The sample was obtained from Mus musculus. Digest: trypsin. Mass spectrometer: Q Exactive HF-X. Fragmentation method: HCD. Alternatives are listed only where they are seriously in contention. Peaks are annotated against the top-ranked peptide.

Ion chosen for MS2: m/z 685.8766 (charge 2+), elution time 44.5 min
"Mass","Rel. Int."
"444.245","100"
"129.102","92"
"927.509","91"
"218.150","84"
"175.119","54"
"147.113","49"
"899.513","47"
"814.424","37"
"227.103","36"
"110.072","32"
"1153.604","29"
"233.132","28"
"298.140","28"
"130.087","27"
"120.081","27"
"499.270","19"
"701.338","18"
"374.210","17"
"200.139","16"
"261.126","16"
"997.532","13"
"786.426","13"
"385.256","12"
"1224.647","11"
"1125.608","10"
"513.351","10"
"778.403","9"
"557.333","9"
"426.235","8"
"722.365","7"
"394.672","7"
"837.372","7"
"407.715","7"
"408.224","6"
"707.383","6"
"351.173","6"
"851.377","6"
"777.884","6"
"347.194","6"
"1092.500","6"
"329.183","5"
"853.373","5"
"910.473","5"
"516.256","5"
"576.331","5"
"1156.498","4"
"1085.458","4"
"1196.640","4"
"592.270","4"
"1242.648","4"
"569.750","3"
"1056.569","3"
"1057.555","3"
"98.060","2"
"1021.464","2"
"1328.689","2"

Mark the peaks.
147.113 [y1 +K], 218.150 [y2 +A], 347.194 [y3 +E], 444.245 [y4 +P], 557.333 [y5 +L], 516.256 [b4], 701.338 [b6 +QG], 351.173 [b6^2], 814.424 [b7 +L], 407.715 [b7^2], 927.509 [b8 +L], 1153.604 [b10 +PE], 1224.647 [b11 +A], 129.102 [y1-H2O], 130.087 [y1-NH3], 200.139 [y2-H2O], 329.183 [y3-H2O], 426.235 [y4-H2O], 1196.640 [y11-H2O], 910.473 [b8-NH3], 786.426 [a7], 899.513 [a8], 1125.608 [a10], 227.103 [int PE], 298.140 [int PEA]

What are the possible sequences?
  REMVQGLLPEAK (confidence 99%)